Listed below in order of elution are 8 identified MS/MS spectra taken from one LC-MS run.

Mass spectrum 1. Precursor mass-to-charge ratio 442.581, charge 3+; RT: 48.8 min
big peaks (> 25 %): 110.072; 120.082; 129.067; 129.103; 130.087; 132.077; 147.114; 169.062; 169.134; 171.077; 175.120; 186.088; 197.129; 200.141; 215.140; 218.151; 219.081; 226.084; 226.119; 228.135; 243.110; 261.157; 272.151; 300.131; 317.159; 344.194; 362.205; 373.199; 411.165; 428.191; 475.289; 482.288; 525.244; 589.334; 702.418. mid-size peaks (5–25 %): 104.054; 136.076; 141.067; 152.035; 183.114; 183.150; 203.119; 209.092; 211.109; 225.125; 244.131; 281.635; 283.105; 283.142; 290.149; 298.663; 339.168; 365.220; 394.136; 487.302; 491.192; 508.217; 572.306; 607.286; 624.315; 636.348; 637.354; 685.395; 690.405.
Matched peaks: 147.114 y1; 261.157 y2; 362.205 y3; 475.289 y4; 589.334 y5; 702.418 y6; 186.088 b2; 300.131 b3; 428.191 b4; 525.244 b5; 624.315 b6; 129.103 y1-18; 130.087 y1-17; 244.131 y2-17; 344.194 y3-18; 572.306 y5-17; 685.395 y6-17; 169.062 b2-17; 283.105 b3-17; 411.165 b4-17; 508.217 b5-17; 607.286 b6-17; 169.134 internal PV-28; 197.129 internal PV; 200.141 internal LN-28; 215.140 internal IT; 226.119 internal QP; 228.135 internal LN; 243.110 internal QN
Proposed sequence: GQNQPVLNITNK
Certainty: almost certain
Theoretical neutral mass: 1324.7099 Da
Bond coverage: 10 of 11
Organism: Homo sapiens
Precursor neutral mass: 1324.721 Da

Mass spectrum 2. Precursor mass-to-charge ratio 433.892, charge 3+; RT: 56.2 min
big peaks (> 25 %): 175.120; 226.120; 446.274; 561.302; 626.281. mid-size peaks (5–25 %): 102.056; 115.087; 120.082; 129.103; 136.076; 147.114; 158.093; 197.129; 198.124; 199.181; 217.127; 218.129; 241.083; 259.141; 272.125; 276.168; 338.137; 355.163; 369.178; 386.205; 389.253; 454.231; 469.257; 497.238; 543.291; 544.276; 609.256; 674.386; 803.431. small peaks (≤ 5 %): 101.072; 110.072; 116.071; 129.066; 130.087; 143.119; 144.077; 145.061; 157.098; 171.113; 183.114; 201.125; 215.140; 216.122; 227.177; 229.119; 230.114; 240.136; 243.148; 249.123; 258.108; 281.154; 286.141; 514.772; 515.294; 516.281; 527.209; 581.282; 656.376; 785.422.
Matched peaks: 175.120 y1; 276.168 y2; 389.253 y3; 446.274 y4; 561.302 y5; 281.154 y5^2; 674.386 y6; 803.431 y7; 514.772 y9^2; 157.098 b2; 272.125 b3; 369.178 b4; 497.238 b5; 626.281 b6; 158.093 y1-17; 259.141 y2-17; 543.291 y5-18; 544.276 y5-17; 656.376 y6-18; 785.422 y7-18; 609.256 b6-17; 129.103 a2; 143.119 internal GI-28; 171.113 internal GI; 197.129 internal IT-18; 198.124 internal PQ-28; 201.125 internal LN[Deamidated]-28; 215.140 internal IT; 226.120 internal PQ; 229.119 internal LN[Deamidated]; 230.114 internal QE-28; 258.108 internal QE; 286.141 internal LN[Deamidated]G; 355.163 internal PQE; 101.072 immonium Q; 102.056 immonium E
Proposed sequence: VGDPQELN[Deamidated]GITR
Certainty: almost certain
Theoretical neutral mass: 1298.6466 Da
Bond coverage: 10 of 11
Organism: Homo sapiens
Precursor neutral mass: 1298.654 Da

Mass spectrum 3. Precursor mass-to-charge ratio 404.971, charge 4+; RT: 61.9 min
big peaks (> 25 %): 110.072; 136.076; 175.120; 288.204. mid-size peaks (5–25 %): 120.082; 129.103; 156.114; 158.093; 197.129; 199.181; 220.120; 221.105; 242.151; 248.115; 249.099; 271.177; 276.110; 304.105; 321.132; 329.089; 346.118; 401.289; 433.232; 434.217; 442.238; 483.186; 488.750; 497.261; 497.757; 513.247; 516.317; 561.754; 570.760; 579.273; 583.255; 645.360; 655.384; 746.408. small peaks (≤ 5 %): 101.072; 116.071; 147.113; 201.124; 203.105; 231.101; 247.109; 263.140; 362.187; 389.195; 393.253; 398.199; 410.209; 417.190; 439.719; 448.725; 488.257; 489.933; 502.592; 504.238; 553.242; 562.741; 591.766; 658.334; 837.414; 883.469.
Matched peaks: 175.120 y1; 288.204 y2; 401.289 y3; 516.317 y4; 645.360 y5; 746.408 y6; 883.469 y7; 442.238 y7^2; 158.093 y1-17; 271.177 y2-17; 433.232 y7-18^2; 497.261 y8-18^2; 497.757 y8-17^2; 203.105 internal TQ[Deamidated]-28; 231.101 internal TQ[Deamidated]; 242.151 internal LQ; 483.186 internal HTQ[Deamidated]D; 101.072 immonium Q; 110.072 immonium H
Proposed sequence: NQHLLQHTQ[Deamidated]DLLR
Certainty: almost certain
Theoretical neutral mass: 1615.8431 Da
Bond coverage: 7 of 12
Organism: Homo sapiens
Precursor neutral mass: 1615.855 Da

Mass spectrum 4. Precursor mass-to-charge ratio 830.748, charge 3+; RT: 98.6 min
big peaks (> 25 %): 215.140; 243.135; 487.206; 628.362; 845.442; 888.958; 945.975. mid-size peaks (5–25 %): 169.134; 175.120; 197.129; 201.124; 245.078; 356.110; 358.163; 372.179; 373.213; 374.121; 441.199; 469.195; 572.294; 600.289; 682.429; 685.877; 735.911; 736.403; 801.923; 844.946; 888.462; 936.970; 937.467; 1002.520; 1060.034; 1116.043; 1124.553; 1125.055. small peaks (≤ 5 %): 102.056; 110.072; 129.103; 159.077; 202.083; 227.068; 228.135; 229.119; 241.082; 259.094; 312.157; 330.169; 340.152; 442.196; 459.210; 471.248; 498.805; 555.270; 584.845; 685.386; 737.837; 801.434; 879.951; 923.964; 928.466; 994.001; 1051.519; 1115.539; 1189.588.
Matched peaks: 175.120 y1; 682.429 y6; 498.805 y9^2; 584.845 y11^2; 628.362 y12^2; 685.877 y13^2; 736.403 y14^2; 801.923 y15^2; 845.442 y16^2; 888.958 y17^2; 945.975 y18^2; 1002.520 y19^2; 1060.034 y20^2; 1124.553 y21^2; 243.135 b2; 372.179 b3; 487.206 b4; 600.289 b5; 879.951 y17-18^2; 936.970 y18-18^2; 937.467 y18-17^2; 994.001 y19-17^2; 1051.519 y20-17^2; 1115.539 y21-18^2; 1116.043 y21-17^2; 469.195 b4-18; 215.140 a2; 459.210 a4; 572.294 a5; 159.077 internal AS; 169.134 internal PV-28; 197.129 internal PV; 201.124 internal VT; 202.083 internal NS; 227.068 internal ED-18; 228.135 internal IN; 229.119 internal DI; 241.082 internal EE-18; 245.078 internal ED; 259.094 internal EE; 340.152 internal EDI-18; 356.110 internal EED-18; 358.163 internal EDI; 374.121 internal EED; 102.056 immonium E; 1125.055 y21^2 13C
Proposed sequence: LEEDINSSMTN[Deamidated]STAASRPPVTLR
Certainty: highly likely
Other contenders: LEEDIN[Deamidated]SSMTNSTAASRPPVTLR (less likely)
Same sequence; the site is what is uncertain.
Theoretical neutral mass: 2489.2068 Da
Bond coverage: 14 of 22
Organism: Homo sapiens
Precursor neutral mass: 2489.222 Da

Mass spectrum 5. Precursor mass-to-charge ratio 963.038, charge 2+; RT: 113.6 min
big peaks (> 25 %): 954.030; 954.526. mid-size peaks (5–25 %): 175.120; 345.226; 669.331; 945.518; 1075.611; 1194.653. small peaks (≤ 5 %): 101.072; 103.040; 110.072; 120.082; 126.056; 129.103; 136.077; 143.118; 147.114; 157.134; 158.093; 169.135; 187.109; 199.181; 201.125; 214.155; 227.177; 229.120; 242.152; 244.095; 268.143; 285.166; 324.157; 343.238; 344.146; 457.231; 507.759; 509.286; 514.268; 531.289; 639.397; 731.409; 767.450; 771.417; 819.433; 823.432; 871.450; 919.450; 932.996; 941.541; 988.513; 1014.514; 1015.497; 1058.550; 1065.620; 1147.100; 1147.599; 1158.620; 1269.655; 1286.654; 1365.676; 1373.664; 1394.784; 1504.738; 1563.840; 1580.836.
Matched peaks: 175.120 y1; 345.226 y3; 531.289 y5; 731.409 y7; 988.513 y9; 1158.620 y11; 1286.654 y12; 285.166 b2; 639.397 b5; 767.450 b6; 1065.620 b9; 1194.653 b10; 1394.784 b12; 1580.836 b14; 819.433 b15^2; 158.093 y1-17; 514.268 y5-17; 1269.655 y12-17; 268.143 b2-17; 509.286 b4-17; 1563.840 b14-17; 101.072 a1; 954.030 precursor-18^2; 954.526 precursor-17^2; 201.125 internal SL; 214.155 internal LQ-28; 242.152 internal LQ; 244.095 internal GEG
Proposed sequence: QRLQIQGLQESLGEGIR
Certainty: almost certain
Theoretical neutral mass: 1924.0490 Da
Bond coverage: 10 of 16
Organism: Homo sapiens
Precursor neutral mass: 1924.061 Da

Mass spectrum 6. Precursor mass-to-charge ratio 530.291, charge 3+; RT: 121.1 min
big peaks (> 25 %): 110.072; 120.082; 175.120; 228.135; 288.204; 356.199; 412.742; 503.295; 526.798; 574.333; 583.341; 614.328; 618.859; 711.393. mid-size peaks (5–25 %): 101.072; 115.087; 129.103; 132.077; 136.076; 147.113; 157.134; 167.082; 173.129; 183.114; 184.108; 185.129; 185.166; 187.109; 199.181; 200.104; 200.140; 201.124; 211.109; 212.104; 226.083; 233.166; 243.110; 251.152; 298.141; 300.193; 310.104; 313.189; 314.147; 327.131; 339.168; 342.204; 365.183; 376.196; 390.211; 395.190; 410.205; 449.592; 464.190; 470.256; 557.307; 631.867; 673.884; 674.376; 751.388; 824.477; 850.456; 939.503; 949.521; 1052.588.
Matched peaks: 175.120 y1; 288.204 y2; 557.307 y5; 614.328 y6; 751.388 y7; 376.196 y7^2; 850.456 y8; 949.521 y9; 631.867 y12^2; 212.104 b2; 327.131 b3; 310.104 b3-17; 184.108 a2; 300.193 internal SLV; 110.072 immonium H
Proposed sequence: PNN[Deamidated]LSLVVHGPGDLR
Certainty: highly likely
Theoretical neutral mass: 1587.8369 Da
Bond coverage: 9 of 14
Organism: Homo sapiens
Precursor neutral mass: 1587.851 Da

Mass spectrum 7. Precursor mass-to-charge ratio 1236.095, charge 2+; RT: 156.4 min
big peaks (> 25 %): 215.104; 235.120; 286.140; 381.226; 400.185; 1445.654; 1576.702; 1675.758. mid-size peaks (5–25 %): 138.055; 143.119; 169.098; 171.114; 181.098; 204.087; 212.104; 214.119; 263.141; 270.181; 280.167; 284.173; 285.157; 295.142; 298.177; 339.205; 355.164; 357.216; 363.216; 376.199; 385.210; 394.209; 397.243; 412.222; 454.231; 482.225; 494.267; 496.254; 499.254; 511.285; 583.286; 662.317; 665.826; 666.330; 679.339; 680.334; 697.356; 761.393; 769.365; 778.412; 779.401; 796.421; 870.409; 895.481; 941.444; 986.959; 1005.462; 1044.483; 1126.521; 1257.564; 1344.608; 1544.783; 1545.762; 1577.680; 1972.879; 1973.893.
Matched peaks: 284.173 y2; 381.226 y3; 496.254 y4; 583.286 y5; 769.365 y6; 870.409 y7; 941.444 y8; 1126.521 y10; 1257.564 y11; 1344.608 y12; 1445.654 y13; 1576.702 y14; 1675.758 y15; 986.959 y18^2; 215.104 b2; 286.140 b3; 385.210 b4; 499.254 b5; 697.356 b7; 796.421 b8; 895.481 b9; 363.216 y3-18; 482.225 b5-17; 679.339 b7-18; 680.334 b7-17; 778.412 b8-18; 779.401 b8-17; 357.216 a4; 143.119 internal AV-28; 171.114 internal AV; 212.104 internal NP; 214.119 internal VN; 235.120 internal PH; 280.167 internal PTV-18; 285.157 internal AVN; 298.177 internal PTV; 397.243 internal PTVV; 400.185 internal N[Deamidated]AVN; 412.222 internal VNPT
Proposed sequence: VN[Deamidated]AVNPTVVMTSMGQATWSDPHK
Certainty: highly likely
Other contenders: VNAVN[Deamidated]PTVVMTSMGQATWSDPHK (less likely)
Same sequence; the site is what is uncertain.
Theoretical neutral mass: 2470.1621 Da
Bond coverage: 18 of 22
Organism: Homo sapiens
Precursor neutral mass: 2470.175 Da

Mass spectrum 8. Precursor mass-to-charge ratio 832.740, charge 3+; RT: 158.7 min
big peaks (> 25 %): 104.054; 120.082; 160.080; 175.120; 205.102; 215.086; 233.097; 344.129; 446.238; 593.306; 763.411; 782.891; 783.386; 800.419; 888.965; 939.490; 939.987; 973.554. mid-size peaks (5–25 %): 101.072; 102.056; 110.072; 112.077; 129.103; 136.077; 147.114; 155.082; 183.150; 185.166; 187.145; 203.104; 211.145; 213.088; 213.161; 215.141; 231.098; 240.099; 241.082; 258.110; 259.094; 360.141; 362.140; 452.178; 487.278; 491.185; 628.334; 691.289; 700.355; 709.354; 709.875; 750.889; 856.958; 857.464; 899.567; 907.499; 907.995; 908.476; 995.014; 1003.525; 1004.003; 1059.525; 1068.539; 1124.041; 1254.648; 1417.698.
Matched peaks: 175.120 y1; 446.238 y4; 593.306 y5; 763.411 y7; 973.554 y9; 487.278 y9^2; 1254.648 y12; 709.354 y13^2; 782.891 y14^2; 888.965 y16^2; 939.490 y17^2; 1003.525 y18^2; 233.097 b2; 362.140 b3; 491.185 b4; 700.355 y13-18^2; 750.889 y14-64^2; 995.014 y18-17^2; 1059.525 y19-17^2; 1124.041 y20-17^2; 215.086 b2-18; 344.129 b3-18; 205.102 a2; 183.150 internal PL-28; 185.166 internal LV-28; 187.145 internal TL-28; 203.104 internal TE-28; 211.145 internal PL; 213.088 internal TE-18; 213.161 internal LV; 215.141 internal TL; 231.098 internal TE; 240.099 internal EQ-18; 241.082 internal EE-18; 258.110 internal EQ; 259.094 internal EE; 360.141 internal TEE; 101.072 immonium Q; 102.056 immonium E; 104.054 immonium M; 110.072 immonium H; 120.082 immonium F; 136.077 immonium Y; 783.386 y14^2 13C; 939.987 y17^2 13C
Proposed sequence: MTEEQTLVM[Oxidation]YSGHPLGLFPSSR
Certainty: almost certain
Theoretical neutral mass: 2495.1825 Da
Bond coverage: 13 of 21
Organism: Homo sapiens
Precursor neutral mass: 2495.198 Da

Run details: Taxon: Homo sapiens. The sample: method: Q Exactive, LC-MS/MS. Protease: trypsin. Fragmentation method: HCD.